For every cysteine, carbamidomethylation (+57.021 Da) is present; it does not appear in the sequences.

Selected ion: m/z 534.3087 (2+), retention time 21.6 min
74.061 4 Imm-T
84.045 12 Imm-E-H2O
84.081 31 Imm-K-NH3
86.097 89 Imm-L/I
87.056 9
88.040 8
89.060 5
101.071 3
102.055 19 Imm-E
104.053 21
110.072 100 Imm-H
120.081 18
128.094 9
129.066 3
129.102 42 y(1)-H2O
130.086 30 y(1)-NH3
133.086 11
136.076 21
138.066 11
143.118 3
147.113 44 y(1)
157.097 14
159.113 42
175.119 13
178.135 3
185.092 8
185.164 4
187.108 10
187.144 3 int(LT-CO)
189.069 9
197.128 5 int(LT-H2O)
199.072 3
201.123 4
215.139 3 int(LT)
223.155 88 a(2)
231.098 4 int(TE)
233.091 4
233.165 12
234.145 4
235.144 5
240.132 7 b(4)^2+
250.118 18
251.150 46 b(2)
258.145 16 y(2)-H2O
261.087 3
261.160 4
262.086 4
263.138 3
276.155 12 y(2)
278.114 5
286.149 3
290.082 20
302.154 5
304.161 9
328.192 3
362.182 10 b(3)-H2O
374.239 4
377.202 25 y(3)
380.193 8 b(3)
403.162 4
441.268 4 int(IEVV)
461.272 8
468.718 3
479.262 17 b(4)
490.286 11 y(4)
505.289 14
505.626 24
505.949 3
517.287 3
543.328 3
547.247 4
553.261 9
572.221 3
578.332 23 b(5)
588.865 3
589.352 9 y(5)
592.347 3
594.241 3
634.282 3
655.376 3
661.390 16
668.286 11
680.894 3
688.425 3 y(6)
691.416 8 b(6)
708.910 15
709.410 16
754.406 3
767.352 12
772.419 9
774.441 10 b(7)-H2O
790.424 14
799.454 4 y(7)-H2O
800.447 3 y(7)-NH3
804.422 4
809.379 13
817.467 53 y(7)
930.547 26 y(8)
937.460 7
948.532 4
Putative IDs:
  HIEVVLTEK [0.99]
Chemical formula: C48H82N12O15 | Theoretical neutral mass: 1066.6023 Da | Intensity explained: 58% | Cleavages seen: 8 of 8 | Observed mass: 1066.603 Da | Peptide ends: one end was not made by the enzyme

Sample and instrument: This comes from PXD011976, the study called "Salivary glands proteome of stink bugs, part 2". The material is from Nezara viridula. Salivary glands from four mature females dissected, crushed and sonicated in extraction buffer; reduced, alkylated, cleaned up with a 2D Clean-Up Kit, digested in solution with trypsin; LC-MS/MS on Q Exactive Plus, positive ion mode. The digest was prepared with trypsin. Acquired on Q Exactive Plus.